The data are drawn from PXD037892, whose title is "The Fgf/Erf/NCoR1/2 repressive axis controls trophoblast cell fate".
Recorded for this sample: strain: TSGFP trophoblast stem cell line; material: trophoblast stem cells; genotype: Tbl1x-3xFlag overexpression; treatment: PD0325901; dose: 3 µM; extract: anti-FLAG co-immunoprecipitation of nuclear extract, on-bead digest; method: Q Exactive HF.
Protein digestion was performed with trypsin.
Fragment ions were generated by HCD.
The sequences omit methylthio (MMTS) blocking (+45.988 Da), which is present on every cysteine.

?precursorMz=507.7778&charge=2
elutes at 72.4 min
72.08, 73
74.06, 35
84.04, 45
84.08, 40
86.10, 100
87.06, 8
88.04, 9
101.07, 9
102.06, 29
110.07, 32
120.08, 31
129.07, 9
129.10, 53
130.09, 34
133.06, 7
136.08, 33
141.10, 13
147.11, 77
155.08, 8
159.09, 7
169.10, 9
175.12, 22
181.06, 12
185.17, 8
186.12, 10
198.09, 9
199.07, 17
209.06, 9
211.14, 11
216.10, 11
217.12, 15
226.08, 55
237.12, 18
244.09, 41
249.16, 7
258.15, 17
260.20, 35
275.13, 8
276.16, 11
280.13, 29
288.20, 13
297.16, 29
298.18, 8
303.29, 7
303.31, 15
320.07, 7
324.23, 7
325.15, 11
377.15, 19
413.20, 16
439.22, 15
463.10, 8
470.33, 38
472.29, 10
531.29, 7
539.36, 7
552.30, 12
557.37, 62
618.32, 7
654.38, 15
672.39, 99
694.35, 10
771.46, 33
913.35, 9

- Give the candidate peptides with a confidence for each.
  ENVDSPLLK
Confidence: 99%

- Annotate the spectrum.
  immonium V (72.08); immonium E-H2O (84.04); immonium K-NH3 (84.08); immonium L/I (86.10); immonium N (87.06); immonium D (88.04); a1 (102.06); y1-H2O (129.10); y1-NH3 (130.09); y1 (147.11); int. PL (211.14); a2 (216.10); b2-H2O (226.08); b2 (244.09); y2 (260.20); int. SPL (298.18); int. PLL (324.23); b3-H2O (325.15); int. DSPL (413.20); y4 (470.33); y5-H2O (539.36); y5 (557.37); y6-H2O (654.38); y6 (672.39); y7 (771.46)

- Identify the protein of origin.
  G2 and S phase-expressed protein 1 (Gtse1, Q8R080), residues 732 to 740.